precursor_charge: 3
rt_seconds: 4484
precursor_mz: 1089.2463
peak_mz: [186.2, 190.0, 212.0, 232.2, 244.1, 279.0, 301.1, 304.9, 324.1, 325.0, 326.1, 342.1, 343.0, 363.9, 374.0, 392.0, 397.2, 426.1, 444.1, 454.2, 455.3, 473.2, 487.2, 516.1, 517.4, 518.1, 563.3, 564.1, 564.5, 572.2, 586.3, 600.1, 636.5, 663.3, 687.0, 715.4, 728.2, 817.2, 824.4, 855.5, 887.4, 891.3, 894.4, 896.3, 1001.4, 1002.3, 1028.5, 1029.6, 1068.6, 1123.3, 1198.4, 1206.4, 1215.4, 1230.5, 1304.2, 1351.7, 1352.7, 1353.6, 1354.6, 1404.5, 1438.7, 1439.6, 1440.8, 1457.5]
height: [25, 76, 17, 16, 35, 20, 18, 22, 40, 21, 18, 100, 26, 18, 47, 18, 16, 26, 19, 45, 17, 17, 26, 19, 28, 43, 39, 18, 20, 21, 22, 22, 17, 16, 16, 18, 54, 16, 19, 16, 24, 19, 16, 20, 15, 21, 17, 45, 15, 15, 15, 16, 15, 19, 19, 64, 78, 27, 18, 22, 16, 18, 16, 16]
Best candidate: [+57.0215]-KYTLPPGVDPTQVSSSLSPEGTLTVEAPLPK, 0.35
What each peak is: 244.1 y2; 454.2 y4; 1068.6 y10; 1351.7 y13; 1438.7 y14; 1352.7 y27^2; 186.2 b1; 563.3 b4; 1028.5 b9; 455.3 y4 13C; 564.1 b4 13C; 1439.6 y14 13C

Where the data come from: The digestion used trypsin. Tandem mass spectra were obtained by HCD. Low-resolution MS/MS; allow 0.5 m/z on fragment masses.